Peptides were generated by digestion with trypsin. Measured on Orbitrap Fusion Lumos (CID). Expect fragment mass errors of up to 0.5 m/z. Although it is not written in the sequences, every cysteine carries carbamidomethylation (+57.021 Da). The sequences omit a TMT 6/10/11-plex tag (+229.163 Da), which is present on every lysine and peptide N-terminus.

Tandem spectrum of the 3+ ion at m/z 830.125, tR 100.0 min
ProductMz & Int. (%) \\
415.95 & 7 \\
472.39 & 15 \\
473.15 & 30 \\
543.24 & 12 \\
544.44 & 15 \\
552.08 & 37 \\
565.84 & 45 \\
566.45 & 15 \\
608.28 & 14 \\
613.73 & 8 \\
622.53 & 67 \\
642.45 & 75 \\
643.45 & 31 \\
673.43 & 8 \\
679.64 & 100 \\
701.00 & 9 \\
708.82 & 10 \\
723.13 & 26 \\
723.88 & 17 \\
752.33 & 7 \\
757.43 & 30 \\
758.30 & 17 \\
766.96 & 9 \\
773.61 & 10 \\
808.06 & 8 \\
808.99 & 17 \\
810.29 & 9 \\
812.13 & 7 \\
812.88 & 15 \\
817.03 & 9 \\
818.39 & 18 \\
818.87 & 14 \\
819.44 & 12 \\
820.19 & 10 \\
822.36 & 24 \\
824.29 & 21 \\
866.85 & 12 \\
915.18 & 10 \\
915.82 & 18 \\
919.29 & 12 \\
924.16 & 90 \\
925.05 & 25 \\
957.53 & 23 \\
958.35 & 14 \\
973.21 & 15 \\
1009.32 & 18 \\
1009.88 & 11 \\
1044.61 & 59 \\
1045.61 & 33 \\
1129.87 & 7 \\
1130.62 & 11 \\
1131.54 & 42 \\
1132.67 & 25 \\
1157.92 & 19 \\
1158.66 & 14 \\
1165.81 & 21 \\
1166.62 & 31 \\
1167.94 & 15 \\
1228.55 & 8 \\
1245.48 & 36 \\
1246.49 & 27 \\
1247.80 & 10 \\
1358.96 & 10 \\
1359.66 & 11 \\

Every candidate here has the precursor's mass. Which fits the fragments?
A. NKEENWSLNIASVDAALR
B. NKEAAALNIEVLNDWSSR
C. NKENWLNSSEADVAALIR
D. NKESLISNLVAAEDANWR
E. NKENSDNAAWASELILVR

C
Matches among the b and y ions: 6 for A, 5 for B, 23 for C, 4 for D and 6 for E.

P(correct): 99%
Fragment matches: 415.95 b_3²⁺; 472.39 y_4; 473.15 b_4²⁺; 543.24 y_5; 565.84 b_5²⁺; 566.45 y_11²⁺; 622.53 b_6²⁺; 642.45 y_6; 643.45 y_6 iso1; 673.43 a_2; 679.64 b_7²⁺ or y_13²⁺; 723.13 b_8²⁺; 757.43 y_7; 758.30 y_7 iso1; 824.29 prec-H2O³⁺; 915.18 b_12-H2O²⁺; 924.16 b_12²⁺; 957.53 y_9; 958.35 y_9 iso1; 1009.32 b_14²⁺; 1044.61 y_10 or b_15²⁺; 1130.62 b_5; 1131.54 y_11; 1132.67 y_11 iso1; 1157.92 b_17²⁺